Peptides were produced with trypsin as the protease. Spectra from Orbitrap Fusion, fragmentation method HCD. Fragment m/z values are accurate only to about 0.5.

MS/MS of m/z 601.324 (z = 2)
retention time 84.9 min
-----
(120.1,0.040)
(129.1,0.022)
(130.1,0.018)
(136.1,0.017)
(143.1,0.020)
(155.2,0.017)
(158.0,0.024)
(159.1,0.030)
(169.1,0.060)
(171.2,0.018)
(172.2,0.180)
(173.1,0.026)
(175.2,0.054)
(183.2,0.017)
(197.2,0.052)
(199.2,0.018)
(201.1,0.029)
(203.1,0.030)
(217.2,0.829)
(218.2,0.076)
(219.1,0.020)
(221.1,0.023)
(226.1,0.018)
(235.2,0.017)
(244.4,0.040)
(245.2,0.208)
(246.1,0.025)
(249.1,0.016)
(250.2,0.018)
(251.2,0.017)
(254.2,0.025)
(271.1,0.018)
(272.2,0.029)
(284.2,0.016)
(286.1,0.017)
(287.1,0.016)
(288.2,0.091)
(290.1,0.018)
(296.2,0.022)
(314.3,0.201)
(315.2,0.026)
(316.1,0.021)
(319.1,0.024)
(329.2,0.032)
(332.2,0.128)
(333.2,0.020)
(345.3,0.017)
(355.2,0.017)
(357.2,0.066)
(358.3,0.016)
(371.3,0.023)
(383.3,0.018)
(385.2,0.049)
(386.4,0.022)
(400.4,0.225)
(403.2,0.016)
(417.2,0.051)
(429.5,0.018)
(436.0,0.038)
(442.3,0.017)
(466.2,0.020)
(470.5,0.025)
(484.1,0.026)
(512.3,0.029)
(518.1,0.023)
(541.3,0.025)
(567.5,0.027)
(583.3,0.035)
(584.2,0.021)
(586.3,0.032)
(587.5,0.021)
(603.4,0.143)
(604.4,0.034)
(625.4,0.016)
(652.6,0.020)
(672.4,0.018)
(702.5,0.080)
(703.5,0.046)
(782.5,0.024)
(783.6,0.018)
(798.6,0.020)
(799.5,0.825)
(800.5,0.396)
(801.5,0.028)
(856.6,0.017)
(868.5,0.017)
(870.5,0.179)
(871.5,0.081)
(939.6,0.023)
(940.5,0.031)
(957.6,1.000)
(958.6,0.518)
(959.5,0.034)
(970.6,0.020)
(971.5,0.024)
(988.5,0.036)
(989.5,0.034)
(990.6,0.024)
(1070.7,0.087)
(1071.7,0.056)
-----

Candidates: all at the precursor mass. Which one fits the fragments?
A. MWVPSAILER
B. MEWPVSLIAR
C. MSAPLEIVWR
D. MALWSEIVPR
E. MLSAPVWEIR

Best fit: E
b and y ion matches: 5 for A, 4 for B, 5 for C, 7 for D and 14 for E.

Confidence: 99%
Fragment matches:
y8: 957.6
a2: 217.2
y6: 799.5
y8 isotope: 958.6
y6 isotope: 800.5
y6^2 or y3-NH3: 400.4
b2: 245.2
b3-H2O: 314.3
y7: 870.5
y4: 603.4
b3: 332.2
y2: 288.2
y9: 1070.7
y7 isotope: 871.5
y5: 702.5
y9 isotope: 1071.7
y1: 175.2
y3: 417.2
b4-H2O: 385.2
y5 isotope: 703.5
y4 isotope: 604.4
y8-NH3: 940.5
immonium W: 159.1
y6-NH3: 782.5
y8-H2O: 939.6